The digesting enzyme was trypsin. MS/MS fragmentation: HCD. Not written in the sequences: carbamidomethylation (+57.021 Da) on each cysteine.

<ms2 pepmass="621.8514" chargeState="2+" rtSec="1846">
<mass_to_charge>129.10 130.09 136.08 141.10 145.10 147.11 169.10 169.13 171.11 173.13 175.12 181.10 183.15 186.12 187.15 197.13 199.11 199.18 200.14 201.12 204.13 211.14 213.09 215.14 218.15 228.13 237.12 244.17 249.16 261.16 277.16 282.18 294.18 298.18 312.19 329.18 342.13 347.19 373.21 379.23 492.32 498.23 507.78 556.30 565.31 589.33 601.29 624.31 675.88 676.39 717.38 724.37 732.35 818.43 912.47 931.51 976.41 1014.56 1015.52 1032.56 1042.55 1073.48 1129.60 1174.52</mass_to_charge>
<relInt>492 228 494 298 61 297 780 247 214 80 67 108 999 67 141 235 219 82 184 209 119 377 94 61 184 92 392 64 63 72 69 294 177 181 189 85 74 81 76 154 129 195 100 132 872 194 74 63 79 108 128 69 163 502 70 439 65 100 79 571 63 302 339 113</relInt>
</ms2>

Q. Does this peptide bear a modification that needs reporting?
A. No modifications to list.

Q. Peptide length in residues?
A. 11 residues.

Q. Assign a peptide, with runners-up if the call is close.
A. IPTLTQLEEAK
Estimated confidence: 99%

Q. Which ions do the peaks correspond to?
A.
ion	m/z
y1	147.11
y2	218.15
y3	347.19
y5	589.33
y6	717.38
y7	818.43
y8	931.51
y9	1032.56
y10	1129.60
y10^2	565.31
b2	211.14
b3	312.19
y1-H2O	129.10
y1-NH3	130.09
y2-H2O	200.14
y2-NH3	201.12
y3-H2O	329.18
y9-H2O	1014.56
y9-NH3	1015.52
y9-H2O^2	507.78
y10-H2O^2	556.30
b3-H2O	294.18
a2	183.15
internal-PT-CO	171.11
internal-PT-H2O	181.10
internal-TL-CO	187.15
internal-TL-H2O	197.13
internal-PT	199.11
internal-TL	215.14

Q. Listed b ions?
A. b2 and b3.